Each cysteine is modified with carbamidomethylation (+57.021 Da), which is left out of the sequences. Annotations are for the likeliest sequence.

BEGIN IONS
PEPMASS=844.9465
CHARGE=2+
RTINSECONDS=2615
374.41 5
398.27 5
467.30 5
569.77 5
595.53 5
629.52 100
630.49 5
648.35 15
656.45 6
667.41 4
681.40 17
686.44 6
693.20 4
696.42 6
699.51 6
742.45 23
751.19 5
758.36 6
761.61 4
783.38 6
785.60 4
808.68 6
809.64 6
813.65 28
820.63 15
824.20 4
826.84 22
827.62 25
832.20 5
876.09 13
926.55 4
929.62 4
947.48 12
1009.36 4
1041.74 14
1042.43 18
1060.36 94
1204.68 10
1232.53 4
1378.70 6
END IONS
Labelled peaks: 629.52 (y(6)), 742.45 (y(7)), 813.65 (y(8)), 926.55 (y(9)), 1041.74 (y(10)), 1204.68 (y(11)), 648.35 (b(6)), 947.48 (b(9)), 1060.36 (b(10)), 398.27 (y(8)-H2O^2), 467.30 (b(5)-H2O), 929.62 (b(9)-H2O), 1042.43 (b(10)-H2O)
Candidates:
1) GLGEQYDIAIPSGQLK (90%)
Modified residues: none | Chemical formula: C75H121N19O25 | Calculated monoisotopic mass: 1687.8781 Da | Explained intensity: 62% | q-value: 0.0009 | Precursor neutral mass: 1687.878 Da

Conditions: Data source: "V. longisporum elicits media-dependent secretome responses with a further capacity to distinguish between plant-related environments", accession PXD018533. The biological source of the sample is Verticillium longisporum. Experimental condition: strain: Vl43; material: culture supernatant (exoproteome); medium: simulated xylem medium; time: 4 days in test medium after 4 days pre-culture. Proteolytic enzyme: trypsin. Tandem mass spectra were obtained on LTQ Orbitrap Velos by means of CID fragmentation. The fragment scans are low resolution (about ±0.5 m/z).